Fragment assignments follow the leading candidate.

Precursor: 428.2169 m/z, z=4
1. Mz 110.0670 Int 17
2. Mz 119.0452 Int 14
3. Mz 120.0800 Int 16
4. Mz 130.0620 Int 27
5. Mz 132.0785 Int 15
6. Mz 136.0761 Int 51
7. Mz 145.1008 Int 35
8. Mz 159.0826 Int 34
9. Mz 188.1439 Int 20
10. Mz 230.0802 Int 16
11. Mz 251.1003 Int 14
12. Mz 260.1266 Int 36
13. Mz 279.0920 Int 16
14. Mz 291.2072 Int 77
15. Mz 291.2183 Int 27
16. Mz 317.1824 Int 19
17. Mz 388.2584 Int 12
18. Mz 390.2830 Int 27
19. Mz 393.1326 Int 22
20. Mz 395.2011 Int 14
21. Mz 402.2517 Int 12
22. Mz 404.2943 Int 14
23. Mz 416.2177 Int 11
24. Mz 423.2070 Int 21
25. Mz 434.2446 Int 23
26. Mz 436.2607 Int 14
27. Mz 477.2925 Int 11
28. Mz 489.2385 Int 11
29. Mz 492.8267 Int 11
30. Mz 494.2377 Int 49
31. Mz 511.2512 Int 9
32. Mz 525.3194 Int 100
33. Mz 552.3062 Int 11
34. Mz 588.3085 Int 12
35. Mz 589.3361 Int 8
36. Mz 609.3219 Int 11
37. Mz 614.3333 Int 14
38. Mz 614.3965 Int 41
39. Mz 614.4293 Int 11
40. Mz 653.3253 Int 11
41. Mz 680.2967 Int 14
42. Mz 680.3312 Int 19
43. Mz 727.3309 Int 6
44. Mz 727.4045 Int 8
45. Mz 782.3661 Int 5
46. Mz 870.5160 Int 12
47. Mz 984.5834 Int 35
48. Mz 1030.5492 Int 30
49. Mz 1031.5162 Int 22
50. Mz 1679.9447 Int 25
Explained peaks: 291.2183 [y1+ +K[iTRAQ4plex]], 525.3194 [y3+ +PH], 434.2446 [y6++ +DNI], 1030.5492 [y7+ +Y], 423.2070 [b2+ +[iTRAQ4plex]-DY], 494.2377 [b3+ +A], 395.2011 [a2+], 136.0761 [imm. Y]
Best candidate: [iTRAQ4plex]-DYAWYDNIPHK[iTRAQ4plex]
Reliability: 98%
Mods: an iTRAQ 4-plex tag on the N-terminus and an iTRAQ 4-plex tag on K11
Formula: C75[13C]6H112N18[15N]2O21
Calculated monoisotopic mass: 1708.8453 Da
Bond coverage: 6 of 10
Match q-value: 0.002
Order taken from the database: D1-Y2, D6-I8, P9-H10

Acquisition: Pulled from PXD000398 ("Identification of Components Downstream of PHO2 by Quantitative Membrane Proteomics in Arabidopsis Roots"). Sample species: Arabidopsis thaliana. The study searched for proteins downstream of the ubiquitin-conjugating enzyme PHO2 in Arabidopsis roots. It used iTRAQ-labelled quantitative membrane proteomics, comparing wild type and the pho2 mutant under two phosphate growth conditions, with SCX-fractionated replicate sets. Sample conditions: material: root; fraction: SCX fraction 48. Digestion was done with trypsin. The measurements were made on TripleTOF 5600.